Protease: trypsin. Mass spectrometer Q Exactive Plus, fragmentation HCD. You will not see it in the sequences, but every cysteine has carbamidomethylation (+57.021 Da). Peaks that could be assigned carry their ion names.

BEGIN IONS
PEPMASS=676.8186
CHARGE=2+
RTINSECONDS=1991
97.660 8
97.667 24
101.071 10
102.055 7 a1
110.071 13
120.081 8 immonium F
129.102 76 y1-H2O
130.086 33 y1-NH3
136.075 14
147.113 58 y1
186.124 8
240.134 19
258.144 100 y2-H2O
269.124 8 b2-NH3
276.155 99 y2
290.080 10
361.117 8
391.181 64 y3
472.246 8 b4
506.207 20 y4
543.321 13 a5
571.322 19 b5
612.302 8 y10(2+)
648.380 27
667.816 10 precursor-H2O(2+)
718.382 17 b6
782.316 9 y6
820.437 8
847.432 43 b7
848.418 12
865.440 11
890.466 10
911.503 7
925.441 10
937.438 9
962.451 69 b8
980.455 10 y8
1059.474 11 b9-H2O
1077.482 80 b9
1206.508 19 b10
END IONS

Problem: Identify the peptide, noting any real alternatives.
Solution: ERSVVFEN(+0.98)N(+0.98)EK - 0.99

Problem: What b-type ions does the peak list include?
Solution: b4, b5, b6, b7, b8, b9 and b10.

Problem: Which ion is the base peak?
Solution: m/z 258.144 is y2-H2O: the last 2 residues (EK), charge 1+ after loss of water.

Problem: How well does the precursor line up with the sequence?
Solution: A theoretical m/z of 676.8201 puts the error at -2.2 ppm.